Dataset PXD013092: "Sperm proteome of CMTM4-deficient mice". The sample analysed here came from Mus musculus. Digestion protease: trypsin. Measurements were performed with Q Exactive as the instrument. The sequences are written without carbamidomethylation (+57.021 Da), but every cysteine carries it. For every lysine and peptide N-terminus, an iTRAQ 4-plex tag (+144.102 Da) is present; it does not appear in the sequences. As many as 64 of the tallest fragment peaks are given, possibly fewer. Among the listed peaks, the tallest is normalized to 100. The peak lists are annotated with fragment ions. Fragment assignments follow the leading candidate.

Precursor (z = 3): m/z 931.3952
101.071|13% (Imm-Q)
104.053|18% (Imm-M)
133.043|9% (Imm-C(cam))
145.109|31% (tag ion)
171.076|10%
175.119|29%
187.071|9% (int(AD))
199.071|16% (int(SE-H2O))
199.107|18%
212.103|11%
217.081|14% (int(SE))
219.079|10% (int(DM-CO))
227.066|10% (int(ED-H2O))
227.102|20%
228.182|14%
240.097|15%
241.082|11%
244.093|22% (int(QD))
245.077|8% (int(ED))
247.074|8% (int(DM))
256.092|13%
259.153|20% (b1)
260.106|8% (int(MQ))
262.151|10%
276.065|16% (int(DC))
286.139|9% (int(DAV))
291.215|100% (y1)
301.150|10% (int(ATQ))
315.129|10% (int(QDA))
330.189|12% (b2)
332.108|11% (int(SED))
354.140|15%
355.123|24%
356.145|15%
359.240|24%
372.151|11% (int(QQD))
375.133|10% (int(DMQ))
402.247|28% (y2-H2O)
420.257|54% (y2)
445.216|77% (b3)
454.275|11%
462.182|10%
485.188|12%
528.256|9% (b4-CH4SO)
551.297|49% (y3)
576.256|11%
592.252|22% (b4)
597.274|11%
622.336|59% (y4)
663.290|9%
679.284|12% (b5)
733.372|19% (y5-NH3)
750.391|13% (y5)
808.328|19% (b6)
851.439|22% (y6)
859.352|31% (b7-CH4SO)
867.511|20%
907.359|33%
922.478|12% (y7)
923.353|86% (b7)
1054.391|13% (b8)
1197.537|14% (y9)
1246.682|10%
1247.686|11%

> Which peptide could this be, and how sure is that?
NADM(ox)SEDMQQDAVDCATQAMEK
Certainty: near certain

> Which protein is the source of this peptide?
Dynein light chain 2, cytoplasmic (Dynll2, Q9D0M5), residues 10 to 31.

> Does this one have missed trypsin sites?
No missed cleavages.

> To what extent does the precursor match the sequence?
m/z calculated: 931.3956. Resulting error: -0.4 ppm.